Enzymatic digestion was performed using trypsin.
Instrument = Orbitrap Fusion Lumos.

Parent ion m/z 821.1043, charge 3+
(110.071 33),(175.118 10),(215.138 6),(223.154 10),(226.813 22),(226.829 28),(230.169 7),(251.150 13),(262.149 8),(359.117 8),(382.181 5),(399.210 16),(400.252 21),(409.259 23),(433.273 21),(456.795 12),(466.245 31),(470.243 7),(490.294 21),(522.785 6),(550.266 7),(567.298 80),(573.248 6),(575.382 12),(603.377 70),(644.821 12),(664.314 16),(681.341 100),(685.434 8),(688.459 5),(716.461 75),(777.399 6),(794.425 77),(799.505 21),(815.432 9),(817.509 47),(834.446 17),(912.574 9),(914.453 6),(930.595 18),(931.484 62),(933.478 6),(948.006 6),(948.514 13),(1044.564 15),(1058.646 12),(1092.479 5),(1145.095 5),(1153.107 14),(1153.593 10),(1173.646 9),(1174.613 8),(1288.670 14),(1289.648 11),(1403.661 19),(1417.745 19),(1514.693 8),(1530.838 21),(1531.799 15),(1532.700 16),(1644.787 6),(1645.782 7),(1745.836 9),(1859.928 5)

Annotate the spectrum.
y1 +R = 175.118, y2 +S = 262.149, y3 +H = 399.210, y4 +A = 470.243, y5 +P = 567.298, y6 +N = 681.341, y7 +I = 794.425, y8 +H = 931.484, y8^2 = 466.245, y9 +L = 1044.564, y9^2 = 522.785, y11^2 +DE = 644.821, y12 +D = 1403.661, y14 +LQ = 1644.787, y15 +T = 1745.836, b1 +(+304.21)-Q = 433.273, b2 +G = 490.294, b3 +L = 603.377, b4 +I = 716.461, b5 +T = 817.509, b6 +L = 930.595, b7 +Q = 1058.646, b10 +DDE = 1417.745, b11 +L = 1530.838, b12^2 +H = 834.446, b14^2 +IN = 948.006, y3-NH3 = 382.181, y5-NH3 = 550.266, y6-NH3 = 664.314, y7-NH3 = 777.399, y8-NH3 = 914.453, y13-NH3 = 1514.693, b5-H2O = 799.505, b6-H2O = 912.574, a3 = 575.382, precursor-NH3^3 = 815.432, internal-IT = 215.138, internal-LH-CO = 223.154, internal-LH = 251.150, internal-QDD = 359.117, H immonium = 110.071, b14^2 isotope = 948.514, y14 isotope = 1645.782

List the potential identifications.
(+304.21)-QGLITLQDDELHINPAHSR (very high)